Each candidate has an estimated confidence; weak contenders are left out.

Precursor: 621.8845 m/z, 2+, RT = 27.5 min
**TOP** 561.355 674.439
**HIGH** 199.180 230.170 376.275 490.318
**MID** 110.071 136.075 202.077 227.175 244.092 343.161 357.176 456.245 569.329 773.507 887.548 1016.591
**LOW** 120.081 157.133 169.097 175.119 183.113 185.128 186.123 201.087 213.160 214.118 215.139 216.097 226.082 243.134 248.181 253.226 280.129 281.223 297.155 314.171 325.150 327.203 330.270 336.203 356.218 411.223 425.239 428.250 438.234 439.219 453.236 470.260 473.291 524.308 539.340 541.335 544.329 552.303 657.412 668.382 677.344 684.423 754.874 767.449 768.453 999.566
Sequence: ILENVIANK[TMT6plex] (almost certain, 99%)
Mods: a TMT 6/10/11-plex tag on K9
Molecular formula: C53[13C]4H100N13[15N]O16
Precursor error: -0.1 ppm
Matched intensity: 78%
Cleavages seen: 7 of 8
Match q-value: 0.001
Observed mass: 1241.754 Da
Marked peaks:
376.28: y1
490.32: y2
561.36: y3
674.44: y4
773.51: y5
887.55: y6
1016.59: y7
227.18: b2
356.22: b3
470.26: b4
569.33: b5
473.29: y2-NH3
544.33: y3-NH3
657.41: y4-NH3
999.57: y7-NH3
453.24: b4-NH3
552.30: b5-NH3
199.18: a2
541.34: a5
157.13: IA-CO internal
185.13: IA internal
186.12: NV-CO internal
213.16: VI internal
214.12: NV internal
215.14: LE-CO internal
216.10: EN-CO internal
226.08: EN-H2O internal
243.13: LE internal
244.09: EN internal
325.15: ENV-H2O internal
327.20: NVI internal
343.16: ENV internal
357.18: LEN internal
456.25: LENV internal
230.17: tag ion

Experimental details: Sample source (organism): Chryseobacterium sp. P567. Experimental condition: strain: WX1; material: cells; time: 24 h; medium: doxycycline degradation medium. The digesting enzyme was trypsin. Precursors were fragmented using HCD; instrument: Orbitrap Exploris 480.